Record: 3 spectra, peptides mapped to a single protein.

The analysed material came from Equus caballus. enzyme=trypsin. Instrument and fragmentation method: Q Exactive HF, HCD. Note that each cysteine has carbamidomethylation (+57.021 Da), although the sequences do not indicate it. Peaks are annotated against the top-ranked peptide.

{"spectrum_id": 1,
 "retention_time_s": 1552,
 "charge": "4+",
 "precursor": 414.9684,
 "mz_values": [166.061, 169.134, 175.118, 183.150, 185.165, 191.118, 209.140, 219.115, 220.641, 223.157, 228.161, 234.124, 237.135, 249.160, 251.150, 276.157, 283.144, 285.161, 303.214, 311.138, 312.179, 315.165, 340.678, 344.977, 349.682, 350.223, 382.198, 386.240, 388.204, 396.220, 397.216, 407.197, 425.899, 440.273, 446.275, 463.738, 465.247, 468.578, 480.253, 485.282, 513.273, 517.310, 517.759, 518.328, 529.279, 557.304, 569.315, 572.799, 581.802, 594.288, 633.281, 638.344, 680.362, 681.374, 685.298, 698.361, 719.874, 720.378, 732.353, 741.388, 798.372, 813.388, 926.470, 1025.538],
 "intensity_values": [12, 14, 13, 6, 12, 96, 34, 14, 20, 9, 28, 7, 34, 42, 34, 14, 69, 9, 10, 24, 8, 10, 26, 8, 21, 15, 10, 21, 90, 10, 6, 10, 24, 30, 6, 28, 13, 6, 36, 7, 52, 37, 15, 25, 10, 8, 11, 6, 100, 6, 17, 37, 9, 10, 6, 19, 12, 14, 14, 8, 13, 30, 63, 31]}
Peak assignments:
ion	m/z
y2 +RK	303.214
y3 +H	440.273
y3^2	220.641
y4 +E	569.315
y4^2	285.161
y5 +E	698.361
y5^2	349.682
y6 +D	813.388
y6^2	407.197
y7 +L	926.470
y7^2	463.738
y8 +V	1025.538
y8^2	513.273
y9^2 +H	581.802
y9^3	388.204
y10^2 +L	638.344
y10^3	425.899
y11^2 +Y	719.874
y12^3 +F	529.279
b2 +AF	219.115
b8^2	480.253
y4-H2O^2	276.157
y5-H2O^2	340.678
y9-H2O^2	572.799
a2	191.118
internal-HV-CO	209.140
internal-LH-CO	223.157
internal-HV	237.135
internal-LH	251.150
internal-FY-CO	283.144
internal-FY	311.138
internal-HVLD	465.247
y11^2+i	720.378
Peptide call: AFYLHVLDEEHRK (very high, 99%)

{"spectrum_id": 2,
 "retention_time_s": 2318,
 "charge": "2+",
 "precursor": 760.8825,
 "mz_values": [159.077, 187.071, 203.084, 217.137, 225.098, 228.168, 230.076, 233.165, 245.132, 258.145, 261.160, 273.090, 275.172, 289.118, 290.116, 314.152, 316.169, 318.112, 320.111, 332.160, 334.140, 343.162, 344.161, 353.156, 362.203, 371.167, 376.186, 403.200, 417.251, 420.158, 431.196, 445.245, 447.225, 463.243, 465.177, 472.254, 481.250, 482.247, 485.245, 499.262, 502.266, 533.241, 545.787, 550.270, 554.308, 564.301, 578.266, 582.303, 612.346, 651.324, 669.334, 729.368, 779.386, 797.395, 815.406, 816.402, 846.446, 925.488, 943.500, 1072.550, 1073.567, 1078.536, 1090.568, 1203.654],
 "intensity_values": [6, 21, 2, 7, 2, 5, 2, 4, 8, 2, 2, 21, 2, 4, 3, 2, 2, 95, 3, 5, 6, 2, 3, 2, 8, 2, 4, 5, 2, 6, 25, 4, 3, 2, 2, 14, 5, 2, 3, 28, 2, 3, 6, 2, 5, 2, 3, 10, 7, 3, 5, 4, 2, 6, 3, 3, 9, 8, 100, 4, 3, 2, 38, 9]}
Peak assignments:
ion	m/z
y2 +QK	275.172
y3 +S	362.203
y4 +H	499.262
y5 +I	612.346
y7 +SF	846.446
y8 +P	943.500
y8^2	472.254
y9 +F	1090.568
y9^2	545.787
y10 +L	1203.654
b2 +DA	187.071
b3 +M	318.112
b4 +L	431.196
b5 +F	578.266
y2-NH3	258.145
y4-H2O	481.250
y8-H2O	925.488
y8-H2O^2	463.243
y9-H2O	1072.550
a2	159.077
a3	290.116
a4	403.200
a5	550.270
internal-AM	203.084
internal-ML-CO	217.137
internal-HS	225.098
internal-LF-CO	233.165
internal-ML	245.132
internal-LF	261.160
internal-FPS-H2O	314.152
internal-AML	316.169
internal-FPS	332.160
internal-HSQ	353.156
internal-LFPS	445.245
internal-PSFIH	582.303
internal-PSFIHS	669.334
Peptide call: DAMLFPSFIHSQK (very high, 99%)

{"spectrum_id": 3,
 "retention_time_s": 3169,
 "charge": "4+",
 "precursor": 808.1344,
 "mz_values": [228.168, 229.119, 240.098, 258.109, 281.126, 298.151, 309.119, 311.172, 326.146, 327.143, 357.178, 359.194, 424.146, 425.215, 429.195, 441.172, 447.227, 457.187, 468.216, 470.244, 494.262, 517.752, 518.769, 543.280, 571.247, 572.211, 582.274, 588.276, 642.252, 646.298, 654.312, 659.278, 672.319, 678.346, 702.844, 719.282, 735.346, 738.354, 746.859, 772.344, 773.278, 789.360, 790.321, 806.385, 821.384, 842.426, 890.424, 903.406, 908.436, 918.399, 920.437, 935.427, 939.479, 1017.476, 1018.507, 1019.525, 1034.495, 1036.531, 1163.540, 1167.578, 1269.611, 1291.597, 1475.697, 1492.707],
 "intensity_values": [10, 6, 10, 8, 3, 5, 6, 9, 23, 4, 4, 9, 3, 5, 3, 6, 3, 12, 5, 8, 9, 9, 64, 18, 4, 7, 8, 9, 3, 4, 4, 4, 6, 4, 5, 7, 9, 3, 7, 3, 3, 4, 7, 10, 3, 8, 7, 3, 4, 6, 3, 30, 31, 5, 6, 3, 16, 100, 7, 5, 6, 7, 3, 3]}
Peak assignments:
ion	m/z
y3 +PDK	359.194
y5 +PS	543.280
y6 +E	672.319
y8 +GI	842.426
y9 +P	939.479
y9^2	470.244
y10 +P	1036.531
y10^2	518.769
y11 +M	1167.578
y14 +PNN	1492.707
y14^2	746.859
b3 +NPV	311.172
b4 +N	425.215
b5 +Y	588.276
b6 +F	735.346
b7 +A	806.385
b8 +E	935.427
b9 +V	1034.495
b10 +E	1163.540
b11 +Q	1291.597
y4-NH3	429.195
y6-H2O	654.312
b5-NH3	571.247
b7-NH3	789.360
b8-NH3	918.399
b9-NH3	1017.476
internal-EV	229.119
internal-EQ-H2O	240.098
internal-EQ	258.109
internal-PNN	326.146
internal-VEQ	357.178
internal-DPNN	441.172
internal-FAEV	447.227
internal-PNNM	457.187
internal-PPGIE	494.262
Peptide call: NPVNYFAEVEQLAFDPNNMPPGIEPSPDK (very high, 99%)

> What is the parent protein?
Catalase (CAT, F7D854).

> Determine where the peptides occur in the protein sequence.
DAMLFPSFIHSQK (193-205), NPVNYFAEVEQLAFDPNNMPPGIEPSPDK (357-385), AFYLHVLDEEHRK (481-493).

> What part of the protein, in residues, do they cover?
Coverage: 55 of 563 residues, 10%.